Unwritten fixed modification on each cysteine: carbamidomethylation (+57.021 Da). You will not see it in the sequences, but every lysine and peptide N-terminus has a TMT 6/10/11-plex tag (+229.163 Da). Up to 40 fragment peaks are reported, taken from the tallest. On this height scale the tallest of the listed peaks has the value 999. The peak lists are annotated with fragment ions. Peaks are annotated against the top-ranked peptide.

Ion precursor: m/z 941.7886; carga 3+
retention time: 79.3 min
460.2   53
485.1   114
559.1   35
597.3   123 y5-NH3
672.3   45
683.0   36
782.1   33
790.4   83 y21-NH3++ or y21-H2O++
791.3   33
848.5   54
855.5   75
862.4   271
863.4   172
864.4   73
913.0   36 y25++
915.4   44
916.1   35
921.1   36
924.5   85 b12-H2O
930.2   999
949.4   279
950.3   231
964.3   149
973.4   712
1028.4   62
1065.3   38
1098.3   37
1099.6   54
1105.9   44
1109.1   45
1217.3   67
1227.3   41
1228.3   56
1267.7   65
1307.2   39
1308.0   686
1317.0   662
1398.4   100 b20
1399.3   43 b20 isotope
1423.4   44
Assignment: AAGGGGGGGGGGGGGGGGGGVGGGGAGGGAGGGRSPVR (0.60)
Observed mass: 2822.344 Da

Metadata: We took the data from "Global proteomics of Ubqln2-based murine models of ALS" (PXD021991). Organisms in this study: Homo sapiens and Mus musculus. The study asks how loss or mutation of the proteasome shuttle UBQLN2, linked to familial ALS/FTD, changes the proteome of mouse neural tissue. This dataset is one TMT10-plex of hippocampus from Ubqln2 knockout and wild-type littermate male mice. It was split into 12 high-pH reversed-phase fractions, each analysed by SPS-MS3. Sample conditions: material: hippocampus; tmt channels: Ubqln2 knockout and wild type littermates mixed; method: TMT10-plex SPS-MS3, Orbitrap Fusion; fraction: 4. The protease used was trypsin. Ion dissociation was performed by CID. Fragment tolerance: 0.5 m/z.